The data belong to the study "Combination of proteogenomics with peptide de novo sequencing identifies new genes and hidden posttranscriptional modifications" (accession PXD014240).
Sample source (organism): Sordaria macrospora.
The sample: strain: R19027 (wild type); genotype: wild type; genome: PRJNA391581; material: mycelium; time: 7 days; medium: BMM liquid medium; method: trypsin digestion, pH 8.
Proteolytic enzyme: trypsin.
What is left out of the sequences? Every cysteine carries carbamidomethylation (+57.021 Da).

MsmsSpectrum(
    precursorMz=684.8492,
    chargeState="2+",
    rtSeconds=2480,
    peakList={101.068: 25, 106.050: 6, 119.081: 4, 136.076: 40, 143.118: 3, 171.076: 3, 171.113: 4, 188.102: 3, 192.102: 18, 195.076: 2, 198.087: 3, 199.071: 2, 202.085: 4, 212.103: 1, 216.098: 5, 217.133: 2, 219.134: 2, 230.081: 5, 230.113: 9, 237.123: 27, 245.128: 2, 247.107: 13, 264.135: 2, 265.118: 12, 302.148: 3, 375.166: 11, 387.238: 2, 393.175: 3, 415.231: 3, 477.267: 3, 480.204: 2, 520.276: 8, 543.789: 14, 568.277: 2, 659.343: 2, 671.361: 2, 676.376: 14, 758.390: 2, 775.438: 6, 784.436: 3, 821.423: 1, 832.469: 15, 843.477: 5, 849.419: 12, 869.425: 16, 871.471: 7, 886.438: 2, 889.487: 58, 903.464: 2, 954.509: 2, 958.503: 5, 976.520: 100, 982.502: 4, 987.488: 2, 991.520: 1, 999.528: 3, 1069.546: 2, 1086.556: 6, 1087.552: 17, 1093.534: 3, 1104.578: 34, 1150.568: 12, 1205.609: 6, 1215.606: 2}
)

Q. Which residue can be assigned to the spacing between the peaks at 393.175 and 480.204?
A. The distance between the peaks is 87.029, which fits the residue mass of serine (S), 87.032.

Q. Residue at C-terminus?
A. Serine, written S.

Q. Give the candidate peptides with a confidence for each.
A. YTQSGGVRPFGIS
Probability correct: 99%
Lower-ranked matches: -

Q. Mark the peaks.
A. 106.050 is y1, 136.076 is Imm-Y, 143.118 is GI-CO internal, 171.113 is GI internal, 188.102 is QS-CO internal, 198.087 is QS-H2O internal, 212.103 is TQ-H2O internal, 216.098 is QS internal, 217.133 is PF-CO internal, 219.134 is y2, 230.113 is TQ internal, 237.123 is a2, 245.128 is PF internal, 247.107 is b2-H2O, 265.118 is b2, 302.148 is PFG internal, 375.166 is b3-H2O, 393.175 is b3, 415.231 is PFGI internal, 480.204 is b4, 520.276 is y5, 543.789 is y11-H2O²⁺, 659.343 is y6-NH3, 676.376 is y6, 775.438 is y7, 821.423 is a8, 832.469 is y8, 849.419 is b8, 871.471 is y9-H2O, 889.487 is y9, 958.503 is y10-H2O, 976.520 is y10, 1086.556 is y11-H2O, 1087.552 is y11-NH3, 1093.534 is b10, 1104.578 is y11, 1150.568 is b11

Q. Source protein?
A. Proteasome component PRE6 (SMACR_02203, A0A8S8ZSW6), residues 69 to 81.

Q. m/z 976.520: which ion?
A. m/z 976.520 is identified as y10, representing the last 10 residues (SGGVRPFGIS), charge 1+.

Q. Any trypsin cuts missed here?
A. Zero missed sites.

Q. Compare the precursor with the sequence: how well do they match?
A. The expected m/z is 684.8490, making the error +0.4 ppm.